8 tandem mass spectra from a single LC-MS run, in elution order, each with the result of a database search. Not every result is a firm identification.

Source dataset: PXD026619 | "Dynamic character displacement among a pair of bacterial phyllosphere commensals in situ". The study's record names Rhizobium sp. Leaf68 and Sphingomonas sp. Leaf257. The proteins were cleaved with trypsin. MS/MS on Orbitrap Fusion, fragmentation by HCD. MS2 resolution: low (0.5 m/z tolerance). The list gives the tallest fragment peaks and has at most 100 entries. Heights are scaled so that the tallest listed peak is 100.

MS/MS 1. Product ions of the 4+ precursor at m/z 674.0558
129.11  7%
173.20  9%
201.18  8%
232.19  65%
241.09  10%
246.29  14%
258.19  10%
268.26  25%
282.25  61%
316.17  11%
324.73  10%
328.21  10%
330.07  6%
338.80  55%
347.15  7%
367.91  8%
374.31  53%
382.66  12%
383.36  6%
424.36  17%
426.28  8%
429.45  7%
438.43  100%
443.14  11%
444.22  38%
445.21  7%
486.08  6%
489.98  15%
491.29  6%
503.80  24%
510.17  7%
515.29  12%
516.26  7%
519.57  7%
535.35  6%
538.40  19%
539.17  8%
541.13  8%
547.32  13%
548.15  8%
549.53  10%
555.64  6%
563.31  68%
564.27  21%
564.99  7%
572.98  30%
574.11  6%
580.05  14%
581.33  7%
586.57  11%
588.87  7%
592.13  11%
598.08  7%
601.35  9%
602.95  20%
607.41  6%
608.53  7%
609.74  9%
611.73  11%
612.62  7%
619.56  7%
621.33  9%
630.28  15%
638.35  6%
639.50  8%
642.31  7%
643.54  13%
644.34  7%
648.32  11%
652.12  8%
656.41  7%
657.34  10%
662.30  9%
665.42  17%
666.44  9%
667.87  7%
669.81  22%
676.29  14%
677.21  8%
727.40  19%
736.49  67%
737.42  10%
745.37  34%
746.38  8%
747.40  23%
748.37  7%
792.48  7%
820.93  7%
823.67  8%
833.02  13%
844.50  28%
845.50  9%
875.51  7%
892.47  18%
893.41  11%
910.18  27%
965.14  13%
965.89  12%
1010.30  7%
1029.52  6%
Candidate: TRPAHIAQMSEPDDDHFATEPN(deam)GR
Confidence: secure
Matched intensity: 59%
Stretches of unproven order: T1-R2, P3-A4, P12-D13, A18-E20, G23-R24
Fragment annotation:
y2 +GR 232.19
y3 +N(deam) 347.15
y4 +P 444.22
y7 +ATE 745.37
y8 +F 892.47
y9 +H 1029.52
y9++ 515.29
y10++ +D 572.98
y11++ +D 630.28
y13++ +PD 736.49
y15++ +SE 844.50
y16++ +M 910.18
b2 +TR 258.19
b4 +PA 426.28
b5 +H 563.31
b5++ 282.25
b6++ +I 338.80
b7 +A 747.40
b7++ 374.31
b8 +Q 875.51
b8++ 438.43
b9++ +M 503.80
b10++ +S 547.32
b15++ 833.02
y6-H2O 656.41
y6-NH3 657.34
a5 535.35
y13-H2O++ or y7-H2O 727.40
precursor-H2O++++ 669.81
y4 M+1 445.21
b5 M+1 564.27
y7 M+1 746.38
b7 M+1 748.37
y8 M+1 893.41

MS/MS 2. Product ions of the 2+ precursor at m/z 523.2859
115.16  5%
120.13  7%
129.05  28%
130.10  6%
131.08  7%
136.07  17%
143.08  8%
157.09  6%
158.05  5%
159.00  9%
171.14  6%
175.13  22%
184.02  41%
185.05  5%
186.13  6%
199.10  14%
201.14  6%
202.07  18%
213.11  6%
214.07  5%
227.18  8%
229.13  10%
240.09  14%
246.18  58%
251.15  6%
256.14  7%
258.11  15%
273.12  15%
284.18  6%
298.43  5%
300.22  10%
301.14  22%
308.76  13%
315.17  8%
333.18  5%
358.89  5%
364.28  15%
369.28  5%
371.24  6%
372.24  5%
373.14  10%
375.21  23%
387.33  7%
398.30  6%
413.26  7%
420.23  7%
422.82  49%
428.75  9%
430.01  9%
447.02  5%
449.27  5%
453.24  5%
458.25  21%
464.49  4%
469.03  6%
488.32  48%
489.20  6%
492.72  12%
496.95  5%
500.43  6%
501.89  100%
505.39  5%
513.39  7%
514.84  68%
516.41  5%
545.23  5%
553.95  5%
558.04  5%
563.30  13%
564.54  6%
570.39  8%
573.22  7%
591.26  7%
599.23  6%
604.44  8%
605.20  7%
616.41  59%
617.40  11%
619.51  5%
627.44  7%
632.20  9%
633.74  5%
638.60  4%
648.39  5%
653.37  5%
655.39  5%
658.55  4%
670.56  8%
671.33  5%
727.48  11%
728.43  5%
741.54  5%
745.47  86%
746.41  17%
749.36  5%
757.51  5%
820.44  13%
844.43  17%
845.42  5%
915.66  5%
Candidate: (carb)-SAVEKLEAR
Confidence: probable
Matched intensity: 45%
Stretches of unproven order: none
Fragment annotation:
y1 +R 175.13
y2 +A 246.18
y3 +E 375.21
y4 +L 488.32
y5 +K 616.41
y5++ 308.76
y6 +E 745.47
y6++ 373.14
y7 +V 844.43
y7++ 422.82
y8++ +A 458.25
b1 +(carb)-S 131.08
b2 +A 202.07
b3 +V 301.14
y1-H2O 157.09
y2-NH3 229.13
y6-H2O 727.48
b2-H2O 184.02
b6-H2O 653.37
a3 273.12
y4 M+1 489.20
y5 M+1 617.40
y6 M+1 746.41
y7 M+1 845.42

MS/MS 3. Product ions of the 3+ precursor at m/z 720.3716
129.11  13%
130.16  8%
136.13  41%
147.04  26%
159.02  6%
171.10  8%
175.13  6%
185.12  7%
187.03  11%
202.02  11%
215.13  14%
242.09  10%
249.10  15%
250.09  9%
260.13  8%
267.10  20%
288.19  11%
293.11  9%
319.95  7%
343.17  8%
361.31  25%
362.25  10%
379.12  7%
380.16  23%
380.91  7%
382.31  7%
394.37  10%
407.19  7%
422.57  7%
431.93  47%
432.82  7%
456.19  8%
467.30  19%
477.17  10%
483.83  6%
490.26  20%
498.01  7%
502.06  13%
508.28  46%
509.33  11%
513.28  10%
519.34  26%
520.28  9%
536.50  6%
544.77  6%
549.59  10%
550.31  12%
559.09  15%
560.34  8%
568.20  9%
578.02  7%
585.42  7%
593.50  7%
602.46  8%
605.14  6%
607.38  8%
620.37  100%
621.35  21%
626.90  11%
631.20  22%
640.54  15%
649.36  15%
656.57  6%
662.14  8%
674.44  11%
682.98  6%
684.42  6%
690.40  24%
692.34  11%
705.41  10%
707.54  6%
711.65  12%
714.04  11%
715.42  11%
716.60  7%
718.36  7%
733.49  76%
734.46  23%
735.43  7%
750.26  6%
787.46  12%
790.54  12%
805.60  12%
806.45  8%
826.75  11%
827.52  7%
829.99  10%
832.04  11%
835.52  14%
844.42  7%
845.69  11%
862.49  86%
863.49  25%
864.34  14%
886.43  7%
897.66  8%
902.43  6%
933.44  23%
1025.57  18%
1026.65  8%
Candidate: unidentified

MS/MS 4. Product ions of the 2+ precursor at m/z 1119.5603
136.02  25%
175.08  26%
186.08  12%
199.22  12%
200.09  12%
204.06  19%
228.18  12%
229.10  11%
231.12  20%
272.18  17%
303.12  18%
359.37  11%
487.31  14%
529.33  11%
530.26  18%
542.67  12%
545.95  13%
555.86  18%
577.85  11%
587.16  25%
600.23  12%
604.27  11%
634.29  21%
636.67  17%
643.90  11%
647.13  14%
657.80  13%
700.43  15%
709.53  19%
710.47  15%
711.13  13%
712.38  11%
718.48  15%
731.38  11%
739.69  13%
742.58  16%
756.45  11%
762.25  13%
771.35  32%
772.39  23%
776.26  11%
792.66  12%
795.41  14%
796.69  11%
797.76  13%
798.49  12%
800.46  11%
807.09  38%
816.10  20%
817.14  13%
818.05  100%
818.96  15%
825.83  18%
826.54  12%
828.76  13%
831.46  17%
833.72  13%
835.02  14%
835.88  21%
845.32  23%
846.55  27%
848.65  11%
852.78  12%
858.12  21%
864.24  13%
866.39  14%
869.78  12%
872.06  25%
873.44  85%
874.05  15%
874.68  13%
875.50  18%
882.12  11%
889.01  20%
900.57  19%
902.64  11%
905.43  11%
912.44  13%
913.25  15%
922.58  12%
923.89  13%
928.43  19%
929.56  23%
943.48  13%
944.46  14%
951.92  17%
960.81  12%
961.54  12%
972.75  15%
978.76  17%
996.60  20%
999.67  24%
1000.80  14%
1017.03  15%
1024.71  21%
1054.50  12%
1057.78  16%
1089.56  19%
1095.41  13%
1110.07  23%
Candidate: TEYTGQSDDQLVEALGNLKR as its M+1 isotope
Confidence: secure
Matched intensity: 16%
Stretches of unproven order: T1-E2, Y3-L11, N17-L18
Fragment annotation:
y1 +R 175.08
y2 +K 303.12
y4 +NL 530.26
y5 +G 587.16
y6 +L 700.43
y7 +A 771.35
y8 +E 900.57
y9 +V 999.67
b2 +TE 231.12
b8-H2O 864.24
precursor-H2O++ 1110.07
imm. Y 136.02
y9 M+1 1000.80

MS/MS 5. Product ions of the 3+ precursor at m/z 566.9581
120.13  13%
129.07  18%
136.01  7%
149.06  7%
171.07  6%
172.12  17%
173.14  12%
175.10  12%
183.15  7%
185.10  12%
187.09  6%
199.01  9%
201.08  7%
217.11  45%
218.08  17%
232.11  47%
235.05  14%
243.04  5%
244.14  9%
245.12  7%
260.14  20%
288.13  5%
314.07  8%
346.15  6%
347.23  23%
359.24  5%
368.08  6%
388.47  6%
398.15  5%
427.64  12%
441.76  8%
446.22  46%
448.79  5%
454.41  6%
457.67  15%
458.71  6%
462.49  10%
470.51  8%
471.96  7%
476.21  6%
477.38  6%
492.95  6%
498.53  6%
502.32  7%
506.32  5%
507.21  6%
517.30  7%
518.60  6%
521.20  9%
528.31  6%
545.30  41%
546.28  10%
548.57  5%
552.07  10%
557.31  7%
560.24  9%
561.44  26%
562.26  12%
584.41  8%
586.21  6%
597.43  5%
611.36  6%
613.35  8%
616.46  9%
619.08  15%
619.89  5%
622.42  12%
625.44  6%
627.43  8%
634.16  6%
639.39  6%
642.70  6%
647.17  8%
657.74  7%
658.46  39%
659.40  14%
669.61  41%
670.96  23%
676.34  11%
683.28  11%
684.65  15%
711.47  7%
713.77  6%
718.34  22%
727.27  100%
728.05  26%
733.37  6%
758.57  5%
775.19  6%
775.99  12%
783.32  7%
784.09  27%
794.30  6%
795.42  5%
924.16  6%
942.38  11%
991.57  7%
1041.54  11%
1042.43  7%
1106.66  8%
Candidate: MQVPHN(deam)SFVLVVDGR
Confidence: secure
Matched intensity: 32%
Stretches of unproven order: M1-Q2
Fragment annotation:
y1 +R 175.10
y2 +G 232.11
y3 +D 347.23
y4 +V 446.22
y5 +V 545.30
y6 +L 658.46
y9 +SFV 991.57
y10 +N(deam) 1106.66
y11++ +H 622.42
y12++ +P 670.96
b2 +MQ 260.14
b3 +V 359.24
b7++ 398.15
b8 +F 942.38
b9 +V 1041.54
b9++ 521.20
b11++ +LV 627.43
y5-NH3 528.31
y11-H2O++ 613.35
b2-NH3 243.04
imm. F 120.13
y5 M+1 546.28
y6 M+1 659.40
b9 M+1 1042.43

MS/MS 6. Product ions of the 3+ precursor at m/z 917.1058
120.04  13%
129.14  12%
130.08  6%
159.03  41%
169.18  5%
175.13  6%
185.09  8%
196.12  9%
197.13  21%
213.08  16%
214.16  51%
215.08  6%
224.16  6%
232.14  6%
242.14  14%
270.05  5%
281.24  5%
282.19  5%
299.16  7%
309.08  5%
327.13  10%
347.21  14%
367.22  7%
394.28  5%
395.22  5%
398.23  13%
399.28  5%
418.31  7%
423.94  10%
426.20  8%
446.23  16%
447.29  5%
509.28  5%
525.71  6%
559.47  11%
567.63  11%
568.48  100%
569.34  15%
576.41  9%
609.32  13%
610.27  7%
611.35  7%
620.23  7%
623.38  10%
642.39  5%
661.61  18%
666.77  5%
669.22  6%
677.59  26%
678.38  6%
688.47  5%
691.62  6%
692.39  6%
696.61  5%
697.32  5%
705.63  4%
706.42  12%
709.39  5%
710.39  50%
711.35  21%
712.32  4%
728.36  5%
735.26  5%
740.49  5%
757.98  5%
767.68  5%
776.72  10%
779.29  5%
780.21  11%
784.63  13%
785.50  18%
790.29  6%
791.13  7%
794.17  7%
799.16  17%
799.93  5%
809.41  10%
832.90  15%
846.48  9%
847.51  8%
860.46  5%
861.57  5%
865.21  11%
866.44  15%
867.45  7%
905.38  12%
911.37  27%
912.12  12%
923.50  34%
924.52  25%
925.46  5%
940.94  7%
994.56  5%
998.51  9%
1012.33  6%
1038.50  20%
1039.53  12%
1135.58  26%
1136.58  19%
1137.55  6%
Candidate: QIGLNN(deam)SHFGTSNGWPDGGVTYVTAR
Confidence: outside chance
Close rivals: QIGLN(deam)NSHFGTSNGWPDGGVTYVTAR, outside chance; QIGLNNSHFGTSN(deam)GWPDGGVTYVTAR, outside chance
The site of the modification is ambiguous.
Fragment annotation, assuming the first:
y1 +R 175.13
y3 +TA 347.21
y4 +V 446.23
y5 +Y 609.32
y6 +T 710.39
y7 +V 809.41
y8 +G 866.44
y9 +G 923.50
y10 +D 1038.50
y11 +P 1135.58
y11++ 568.48
y12++ +W 661.61
y22+++ 780.21
b2 +QI 242.14
b3 +G 299.16
b7 728.36
y6-H2O 692.39
b3-H2O 281.24
b4-H2O 394.28
b5-NH3 509.28
b6-H2O 623.38
b9-H2O 994.56
a2 214.16
precursor-H2O+++ 911.37
imm. F 120.04
imm. W 159.03
y4 M+1 447.29
y8 M+1 867.45
y9 M+1 924.52
y10 M+1 1039.53
y11 M+1 1136.58

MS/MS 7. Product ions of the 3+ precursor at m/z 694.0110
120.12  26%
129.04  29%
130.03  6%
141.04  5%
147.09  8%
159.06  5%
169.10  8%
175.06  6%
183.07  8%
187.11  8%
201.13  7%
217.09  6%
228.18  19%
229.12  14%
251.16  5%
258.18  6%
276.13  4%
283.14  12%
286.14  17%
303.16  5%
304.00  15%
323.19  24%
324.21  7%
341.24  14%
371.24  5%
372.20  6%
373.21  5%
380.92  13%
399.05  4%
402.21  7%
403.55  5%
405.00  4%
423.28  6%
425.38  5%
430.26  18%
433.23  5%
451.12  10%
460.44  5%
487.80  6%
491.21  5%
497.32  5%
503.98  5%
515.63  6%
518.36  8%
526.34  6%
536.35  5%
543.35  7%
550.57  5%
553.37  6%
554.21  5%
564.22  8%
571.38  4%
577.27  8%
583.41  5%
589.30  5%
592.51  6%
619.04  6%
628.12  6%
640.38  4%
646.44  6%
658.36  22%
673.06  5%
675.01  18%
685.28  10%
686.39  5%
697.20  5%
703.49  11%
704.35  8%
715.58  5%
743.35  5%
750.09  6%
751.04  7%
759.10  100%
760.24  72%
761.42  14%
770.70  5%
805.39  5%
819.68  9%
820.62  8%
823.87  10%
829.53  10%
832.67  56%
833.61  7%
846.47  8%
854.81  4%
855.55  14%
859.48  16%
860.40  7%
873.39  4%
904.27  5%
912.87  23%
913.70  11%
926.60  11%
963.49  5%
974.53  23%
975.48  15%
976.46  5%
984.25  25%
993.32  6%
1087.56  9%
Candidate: LN(deam)GMFPANFLDVGGGANKEK
Confidence: secure
Matched intensity: 42%
Stretches of unproven order: P6-A7, N17-K18
Fragment annotation:
y1 +K 147.09
y2 +E 276.13
y4 +NK 518.36
y5 +A 589.30
y6 +G 646.44
y7 +G 703.49
y8++ +G 380.92
y9 +V 859.48
y9++ 430.26
y10 +D 974.53
y10++ 487.80
y11 +L 1087.56
y13++ +NF 675.01
y15++ +PA 759.10
y16++ +F 832.67
y18++ +GM 926.60
y19++ +N(deam) 984.25
b3 +LN(deam)G 286.14
b5 +MF 564.22
b8 +PAN 846.47
y1-H2O 129.04
y5-H2O 571.38
y7-H2O 685.28
y8-NH3 743.35
a2 201.13
imm. F 120.12
y9 M+1 860.40

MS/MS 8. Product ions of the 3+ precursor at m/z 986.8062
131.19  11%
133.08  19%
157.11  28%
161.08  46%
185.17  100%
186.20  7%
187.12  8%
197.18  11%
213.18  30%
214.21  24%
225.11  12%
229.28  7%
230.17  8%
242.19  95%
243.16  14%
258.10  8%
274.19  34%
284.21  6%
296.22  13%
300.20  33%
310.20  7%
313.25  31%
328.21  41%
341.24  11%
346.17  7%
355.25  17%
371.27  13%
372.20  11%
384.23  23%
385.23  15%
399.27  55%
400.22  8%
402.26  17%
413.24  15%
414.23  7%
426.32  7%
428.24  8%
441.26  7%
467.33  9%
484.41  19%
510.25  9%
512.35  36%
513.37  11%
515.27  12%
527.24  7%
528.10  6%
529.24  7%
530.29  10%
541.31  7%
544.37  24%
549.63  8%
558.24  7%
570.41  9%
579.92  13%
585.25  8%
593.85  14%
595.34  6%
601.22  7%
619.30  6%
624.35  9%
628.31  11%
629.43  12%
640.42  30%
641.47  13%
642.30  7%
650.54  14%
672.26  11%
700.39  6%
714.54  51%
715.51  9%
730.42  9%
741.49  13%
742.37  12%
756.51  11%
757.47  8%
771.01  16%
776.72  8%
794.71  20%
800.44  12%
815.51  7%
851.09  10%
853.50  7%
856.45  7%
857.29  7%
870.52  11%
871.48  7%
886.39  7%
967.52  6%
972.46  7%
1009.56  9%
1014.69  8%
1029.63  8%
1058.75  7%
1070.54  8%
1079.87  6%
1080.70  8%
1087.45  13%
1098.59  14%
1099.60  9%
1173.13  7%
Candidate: VLDALQTDELC(cam)PC(cam)NWNKGDDVLQLAA
Confidence: secure
Matched intensity: 39%
Stretches of unproven order: V1-L2, E9-L10, P12-N14, W15-N16, K17-D20, V21-L22
Fragment annotation:
y2 +AA 161.08
y3 +L 274.19
y4 +Q 402.26
y10 1029.63
y15++ 851.09
b2 +VL 213.18
b3 +D 328.21
b4 +A 399.27
b5 +L 512.35
b6 +Q 640.42
b7 +T 741.49
b8 +D 856.45
b10 +EL 1098.59
b14++ 815.51
b20++ 1173.13
y4-H2O 384.23
b3-H2O 310.20
b9-H2O 967.52
a2 185.17
a3 300.20
a4 or b7++ 371.27
y5 or y10++ 515.27
b4 M+1 400.22
b5 M+1 513.37
b6 M+1 641.47
b10 M+1 1099.60